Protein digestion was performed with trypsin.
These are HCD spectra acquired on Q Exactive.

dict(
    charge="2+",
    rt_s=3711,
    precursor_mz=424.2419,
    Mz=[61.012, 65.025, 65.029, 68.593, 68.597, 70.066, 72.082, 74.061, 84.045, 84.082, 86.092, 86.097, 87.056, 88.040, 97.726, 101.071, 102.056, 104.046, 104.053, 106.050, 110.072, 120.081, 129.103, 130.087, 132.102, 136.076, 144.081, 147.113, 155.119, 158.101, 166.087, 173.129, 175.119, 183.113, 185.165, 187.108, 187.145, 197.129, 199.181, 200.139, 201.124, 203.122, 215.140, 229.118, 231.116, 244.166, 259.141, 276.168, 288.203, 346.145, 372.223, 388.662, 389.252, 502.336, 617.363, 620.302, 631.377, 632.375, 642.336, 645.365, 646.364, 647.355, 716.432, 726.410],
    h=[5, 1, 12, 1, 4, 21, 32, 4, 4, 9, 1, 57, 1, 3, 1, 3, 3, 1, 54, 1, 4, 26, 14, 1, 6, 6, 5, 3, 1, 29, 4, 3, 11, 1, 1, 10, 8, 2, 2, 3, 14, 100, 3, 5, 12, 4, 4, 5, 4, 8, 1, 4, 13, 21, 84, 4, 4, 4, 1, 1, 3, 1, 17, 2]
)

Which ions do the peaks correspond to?
- 72.082: imm V
- 74.061: imm T
- 86.097: imm L/I
- 88.040: imm D
- 104.053: imm M
- 175.119: y(1)
- 187.145: int IT-CO
- 197.129: int IT-H2O
- 201.124: int DI-CO
- 203.122: a(2)
- 215.140: int IT
- 229.118: int DI
- 231.116: b(2)
- 259.141: y(2)-NH3
- 276.168: y(2)
- 346.145: b(3)
- 372.223: y(3)-NH3
- 389.252: y(3)
- 502.336: y(4)
- 617.363: y(5)
- 716.432: y(6)

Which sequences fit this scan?
- MVDIITR [99%]

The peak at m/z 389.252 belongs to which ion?
The peak at m/z 389.252 belongs to y(3), i.e. the last 3 residues (ITR), charge 1+.

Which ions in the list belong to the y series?
y1, y2, y3, y4, y5 and y6.

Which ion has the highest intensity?
Ion a(2) is the peak at m/z 203.122: the first 2 residues (MV), charge 1+, minus CO.

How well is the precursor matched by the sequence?
The error is +7.0 ppm, given a calculated m/z of 424.2389.